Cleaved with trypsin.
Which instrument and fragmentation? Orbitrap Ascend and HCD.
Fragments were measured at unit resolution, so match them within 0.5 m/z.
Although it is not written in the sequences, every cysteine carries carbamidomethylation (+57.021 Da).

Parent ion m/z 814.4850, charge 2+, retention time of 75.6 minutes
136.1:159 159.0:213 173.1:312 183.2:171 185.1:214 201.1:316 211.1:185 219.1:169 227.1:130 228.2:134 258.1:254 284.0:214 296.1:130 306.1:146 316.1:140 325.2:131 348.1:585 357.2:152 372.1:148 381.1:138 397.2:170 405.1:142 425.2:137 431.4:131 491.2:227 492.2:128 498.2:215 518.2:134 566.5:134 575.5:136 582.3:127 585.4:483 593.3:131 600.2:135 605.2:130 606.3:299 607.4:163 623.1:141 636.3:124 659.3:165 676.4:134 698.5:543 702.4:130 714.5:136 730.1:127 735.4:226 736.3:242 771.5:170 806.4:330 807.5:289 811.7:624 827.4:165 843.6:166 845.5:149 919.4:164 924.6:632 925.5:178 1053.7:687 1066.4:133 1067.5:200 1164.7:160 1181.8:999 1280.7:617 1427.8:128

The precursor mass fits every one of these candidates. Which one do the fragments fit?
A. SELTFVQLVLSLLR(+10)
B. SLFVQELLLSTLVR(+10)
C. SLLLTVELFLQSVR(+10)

SLFVQELLLSTLVR(+10) (B).

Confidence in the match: confident
Annotation: 173.1: a2, 183.2: b2-H2O, 185.1: y1, 201.1: b2, 348.1: b3, 397.2: y3, 498.2: y4, 585.4: y5, 676.4: a6, 698.5: y6, 714.5: y12++, 806.4: precursor-NH3++, 811.7: y7, 924.6: y8, 925.5: y8 isotope, 1053.7: y9, 1164.7: y10-NH3, 1181.8: y10, 1280.7: y11, 1427.8: y12